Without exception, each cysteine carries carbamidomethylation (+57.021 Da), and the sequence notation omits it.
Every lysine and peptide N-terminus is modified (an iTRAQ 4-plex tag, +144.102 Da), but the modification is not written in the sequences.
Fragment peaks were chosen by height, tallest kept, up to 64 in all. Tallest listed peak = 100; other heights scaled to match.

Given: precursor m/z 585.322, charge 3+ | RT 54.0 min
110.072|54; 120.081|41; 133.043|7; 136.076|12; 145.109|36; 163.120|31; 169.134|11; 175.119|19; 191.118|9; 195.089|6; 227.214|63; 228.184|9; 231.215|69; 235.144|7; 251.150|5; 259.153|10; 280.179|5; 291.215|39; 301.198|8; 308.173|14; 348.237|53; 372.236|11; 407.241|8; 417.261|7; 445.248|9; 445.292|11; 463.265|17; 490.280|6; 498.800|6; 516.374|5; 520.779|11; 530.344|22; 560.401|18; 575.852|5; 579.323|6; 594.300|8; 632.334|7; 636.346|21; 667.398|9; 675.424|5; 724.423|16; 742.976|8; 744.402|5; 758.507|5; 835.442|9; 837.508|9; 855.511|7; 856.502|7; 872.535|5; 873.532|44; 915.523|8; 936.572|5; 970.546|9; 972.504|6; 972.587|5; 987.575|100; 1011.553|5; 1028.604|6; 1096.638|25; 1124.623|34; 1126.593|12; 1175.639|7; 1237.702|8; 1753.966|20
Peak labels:
y(1) +R 175.119
y(3) +LK 560.401
y(4) +D 675.424
y(6) +PT 873.532
y(7) +N 987.575
y(9) +GM 1175.639
b(1) +Y 308.173
b(2) +V 407.241
b(4) +TA 579.323
b(5) +G 636.346
y(6)-H2O 855.511
y(6)-NH3 856.502
y(7)-NH3 970.546
b(3)-H2O 490.280
a(1) 280.179
Imm-Y 136.076
tag ion 145.109
ID: YVTAGMNPTDLKR
Match probability: 0.99
Modified residues: only the fixed ones; Calculated monoisotopic mass: 1752.9436 Da; Backbone bonds with an ion: 9 of 12; Protein: Chaperonin GroEL (groEL, Q5F541); Residues the ladder does not order: T3-A4, P8-T9, L11-K12

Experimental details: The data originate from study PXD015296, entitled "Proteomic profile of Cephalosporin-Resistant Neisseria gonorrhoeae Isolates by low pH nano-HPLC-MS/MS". organism=Neisseria gonorrhoeae. Recorded for this sample: material: cells; medium: GC agar; time: 20 h growth; extract: whole-cell lysate, tryptic peptides; itraq channels: reference strain ATCC 49226 (114) and three cephalosporin-resistant clinical isolates (115, 116, 117). The peptides come from proteins digested with trypsin. Spectra from Q Exactive.